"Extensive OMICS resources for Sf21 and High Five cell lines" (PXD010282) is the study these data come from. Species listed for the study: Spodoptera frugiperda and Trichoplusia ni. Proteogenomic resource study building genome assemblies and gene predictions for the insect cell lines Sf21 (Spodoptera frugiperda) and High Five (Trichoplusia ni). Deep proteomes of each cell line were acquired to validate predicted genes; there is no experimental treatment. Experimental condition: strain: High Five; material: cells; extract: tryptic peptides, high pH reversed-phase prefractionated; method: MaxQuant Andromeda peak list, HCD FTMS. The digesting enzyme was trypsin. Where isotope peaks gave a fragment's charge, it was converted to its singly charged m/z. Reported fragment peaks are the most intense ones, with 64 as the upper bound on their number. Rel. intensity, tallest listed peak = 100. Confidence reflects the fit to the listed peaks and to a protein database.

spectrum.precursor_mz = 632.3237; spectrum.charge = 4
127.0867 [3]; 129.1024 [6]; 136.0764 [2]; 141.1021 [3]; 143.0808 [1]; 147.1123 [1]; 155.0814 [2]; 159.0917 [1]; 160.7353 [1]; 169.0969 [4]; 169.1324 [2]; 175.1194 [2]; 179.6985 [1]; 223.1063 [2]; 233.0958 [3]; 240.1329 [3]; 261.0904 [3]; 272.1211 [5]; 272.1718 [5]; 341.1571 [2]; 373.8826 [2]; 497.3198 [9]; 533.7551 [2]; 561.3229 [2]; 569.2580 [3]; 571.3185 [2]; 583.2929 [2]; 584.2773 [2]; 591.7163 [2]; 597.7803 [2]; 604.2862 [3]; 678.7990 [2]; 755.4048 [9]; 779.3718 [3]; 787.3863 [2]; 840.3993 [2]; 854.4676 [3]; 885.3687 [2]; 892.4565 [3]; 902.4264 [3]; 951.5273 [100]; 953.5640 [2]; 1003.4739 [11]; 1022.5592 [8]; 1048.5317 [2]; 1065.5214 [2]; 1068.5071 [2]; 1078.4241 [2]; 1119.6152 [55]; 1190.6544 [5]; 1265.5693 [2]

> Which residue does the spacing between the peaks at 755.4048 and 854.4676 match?
Gap 99.0628: valine (V), residue mass 99.0684.

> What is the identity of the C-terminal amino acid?
Arginine (R).

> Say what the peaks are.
{"175.1194": "y1 +R", "272.1718": "y2 +P", "497.3198": "y4 +PK", "755.4048": "y6 +EE", "854.4676": "y7 +V", "951.5273": "y8 +P", "1022.5592": "y9 +A", "1119.6152": "y10 +P", "373.8826": "y10+++", "1190.6544": "y11 +A", "155.0814": "b2 +GP", "341.1571": "b3 +W", "583.2929": "b5 +NK", "1065.5214": "b10", "597.7803": "b11++ +E", "779.3718": "b16-H2O++", "127.0867": "a2", "141.1021": "internal-AP-CO", "143.0808": "internal-AA", "169.0969": "internal-AP", "240.1329": "internal-AAP", "159.0917": "imm. W"}

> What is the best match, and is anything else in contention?
GPWNKPQADAEAAAPAPVEEPKPR [very high, 99%]